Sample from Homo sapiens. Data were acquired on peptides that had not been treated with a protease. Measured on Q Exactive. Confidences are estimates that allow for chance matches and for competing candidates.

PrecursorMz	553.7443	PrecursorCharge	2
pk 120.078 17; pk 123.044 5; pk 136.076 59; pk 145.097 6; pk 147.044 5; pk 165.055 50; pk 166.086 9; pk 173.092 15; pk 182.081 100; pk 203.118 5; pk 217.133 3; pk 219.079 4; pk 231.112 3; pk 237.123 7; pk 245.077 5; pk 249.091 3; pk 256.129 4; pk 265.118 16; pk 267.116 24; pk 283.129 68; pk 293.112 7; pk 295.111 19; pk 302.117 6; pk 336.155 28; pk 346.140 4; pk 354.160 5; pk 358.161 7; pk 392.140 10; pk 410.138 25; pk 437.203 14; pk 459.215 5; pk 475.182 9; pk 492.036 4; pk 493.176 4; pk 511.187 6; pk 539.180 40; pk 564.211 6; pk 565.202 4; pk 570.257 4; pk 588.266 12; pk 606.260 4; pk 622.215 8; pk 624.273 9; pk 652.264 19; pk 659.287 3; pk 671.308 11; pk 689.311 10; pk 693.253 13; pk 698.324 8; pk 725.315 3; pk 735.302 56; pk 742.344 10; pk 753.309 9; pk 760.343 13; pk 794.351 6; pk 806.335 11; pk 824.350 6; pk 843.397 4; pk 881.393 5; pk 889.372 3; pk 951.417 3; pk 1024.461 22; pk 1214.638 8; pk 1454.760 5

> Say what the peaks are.
136.076  imm(Y)
145.097  internal TA-CO
173.092  internal TA
182.081  y(1)
231.112  b(2)-CH4SO
245.077  internal DE
265.118  y(2)-H2O
267.116  a(2)
283.129  y(2)
295.111  b(2)
336.155  y(3)-H2O
346.140  b(3)-CH4SO
358.161  internal DEL
410.138  b(3)
437.203  y(4)-H2O
475.182  b(4)-CH4SO
511.187  a(4)
539.180  b(4)
588.266  b(5)-CH4SO
624.273  a(5)
652.264  b(5)
689.311  b(6)-CH4SO
725.315  a(6)
735.302  b(6)-H2O
753.309  b(6)
794.351  y(7)-H2O
806.335  b(7)-H2O
824.350  b(7)

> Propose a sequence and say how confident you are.
M[Oxidation]FDELTATY
Certainty: 0.99

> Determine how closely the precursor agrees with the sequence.
With a calculated m/z of 553.7392, the error comes to +9.3 ppm.

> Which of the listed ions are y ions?
y1 and y2.